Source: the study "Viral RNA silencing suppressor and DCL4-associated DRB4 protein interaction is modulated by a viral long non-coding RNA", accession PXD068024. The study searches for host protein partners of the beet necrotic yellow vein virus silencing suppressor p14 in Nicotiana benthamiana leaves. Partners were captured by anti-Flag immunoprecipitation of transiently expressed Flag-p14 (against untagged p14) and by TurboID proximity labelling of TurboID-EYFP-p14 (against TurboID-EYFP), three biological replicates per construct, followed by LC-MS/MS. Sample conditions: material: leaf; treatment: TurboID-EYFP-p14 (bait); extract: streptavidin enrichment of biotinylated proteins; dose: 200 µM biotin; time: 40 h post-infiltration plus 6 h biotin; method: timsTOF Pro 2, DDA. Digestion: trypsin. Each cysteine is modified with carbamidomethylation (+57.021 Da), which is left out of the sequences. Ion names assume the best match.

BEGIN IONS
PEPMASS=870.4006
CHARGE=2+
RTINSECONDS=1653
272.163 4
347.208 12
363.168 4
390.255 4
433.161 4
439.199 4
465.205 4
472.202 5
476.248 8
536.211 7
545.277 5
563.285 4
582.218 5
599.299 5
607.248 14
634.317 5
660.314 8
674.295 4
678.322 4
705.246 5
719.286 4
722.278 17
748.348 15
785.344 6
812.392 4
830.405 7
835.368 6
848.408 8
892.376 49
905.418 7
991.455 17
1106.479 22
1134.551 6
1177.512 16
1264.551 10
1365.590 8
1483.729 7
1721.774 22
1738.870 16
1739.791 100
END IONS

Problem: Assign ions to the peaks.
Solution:
- 476.248: b5
- 536.211: y4
- 545.277: b6-H2O
- 563.285: b6
- 607.248: y5
- 634.317: b7
- 674.295: y13-H2O²⁺
- 705.246: y6-NH3
- 722.278: y6
- 785.344: y15²⁺
- 830.405: b9-H2O
- 835.368: y7
- 848.408: b9
- 892.376: y8
- 991.455: y9
- 1106.479: y10
- 1177.512: y11
- 1264.551: y12
- 1365.590: y13
- 1739.791: prec

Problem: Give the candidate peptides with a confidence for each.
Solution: GIGFTSADVGLDADNCK (99%)